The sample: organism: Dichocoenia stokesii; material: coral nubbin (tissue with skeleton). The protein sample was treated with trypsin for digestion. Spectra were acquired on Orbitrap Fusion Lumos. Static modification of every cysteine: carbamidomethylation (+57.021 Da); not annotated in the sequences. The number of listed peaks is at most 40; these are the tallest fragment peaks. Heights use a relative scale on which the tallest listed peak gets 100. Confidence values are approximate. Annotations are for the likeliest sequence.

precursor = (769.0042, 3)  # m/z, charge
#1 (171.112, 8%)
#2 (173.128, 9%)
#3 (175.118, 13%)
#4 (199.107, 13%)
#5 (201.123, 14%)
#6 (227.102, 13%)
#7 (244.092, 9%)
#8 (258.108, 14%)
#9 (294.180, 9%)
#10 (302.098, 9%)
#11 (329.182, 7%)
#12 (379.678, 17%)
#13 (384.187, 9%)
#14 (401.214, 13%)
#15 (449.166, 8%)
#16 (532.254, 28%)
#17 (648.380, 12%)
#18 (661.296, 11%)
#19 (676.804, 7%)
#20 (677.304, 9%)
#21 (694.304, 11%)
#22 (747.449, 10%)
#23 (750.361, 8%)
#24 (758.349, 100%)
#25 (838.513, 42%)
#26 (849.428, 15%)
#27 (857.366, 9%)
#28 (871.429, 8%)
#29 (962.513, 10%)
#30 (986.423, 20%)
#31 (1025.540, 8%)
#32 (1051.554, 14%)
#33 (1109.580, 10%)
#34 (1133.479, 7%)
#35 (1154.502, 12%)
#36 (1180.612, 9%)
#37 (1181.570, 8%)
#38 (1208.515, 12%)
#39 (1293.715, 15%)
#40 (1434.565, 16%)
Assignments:
175.118,y1+
401.214,y3+
532.254,y4+
661.296,y5+
758.349,y6+
379.678,y6++
871.429,y7+
694.304,b6+
857.366,b7+
1133.479,b9+
1434.565,b12+
384.187,y3-NH3+
199.107,internal PE-CO
227.102,internal PE
302.098,internal EDG
449.166,internal FGED
Ranking:
1. KEDGTYYEFGEDIPEMPER, 99%
Chemical formula: C101H145N23O37S
Calculated mass: 2303.9892 Da
Precursor mass error: +0.7 ppm
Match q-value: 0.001
Order not shown by the fragments: K1-Y6, E8-F9, G10-D12, P17-E18